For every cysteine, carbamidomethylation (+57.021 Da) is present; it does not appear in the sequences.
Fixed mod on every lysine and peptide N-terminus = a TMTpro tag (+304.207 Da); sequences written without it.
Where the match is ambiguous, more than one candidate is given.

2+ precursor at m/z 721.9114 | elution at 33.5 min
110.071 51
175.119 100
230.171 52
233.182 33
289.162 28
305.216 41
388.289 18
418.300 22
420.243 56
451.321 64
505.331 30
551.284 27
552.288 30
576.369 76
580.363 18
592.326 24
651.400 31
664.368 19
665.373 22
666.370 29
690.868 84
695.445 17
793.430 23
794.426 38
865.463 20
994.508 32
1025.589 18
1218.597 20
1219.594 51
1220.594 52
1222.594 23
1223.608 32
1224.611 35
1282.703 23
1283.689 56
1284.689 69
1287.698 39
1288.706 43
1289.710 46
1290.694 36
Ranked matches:
- DMLQAEK | 90%
Molecular formula: C50[13C]14H109N11[15N]4O19S
Calculated mass: 1441.8096 Da
Precursor error: -0.9 ppm
Explained intensity: 17%
Backbone bonds with an ion: 6 of 6
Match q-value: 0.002
Observed mass: 1441.808 Da
Residues whose order the peaks leave open: none
Matched peaks: 305.22 = cleaved tag, 420.24 = b1, 451.32 = y1, 551.28 = b2, 580.36 = y2, 651.40 = y3, 664.37 = b3

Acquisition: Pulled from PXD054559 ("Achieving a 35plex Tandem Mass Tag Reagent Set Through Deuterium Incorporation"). The sample is from Homo sapiens. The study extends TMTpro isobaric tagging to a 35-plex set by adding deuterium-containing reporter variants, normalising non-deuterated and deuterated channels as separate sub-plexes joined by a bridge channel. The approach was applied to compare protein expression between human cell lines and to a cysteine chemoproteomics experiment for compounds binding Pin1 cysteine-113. Experimental condition: material: cells. Proteolysis was carried out with trypsin. Fragmentation technique: HCD.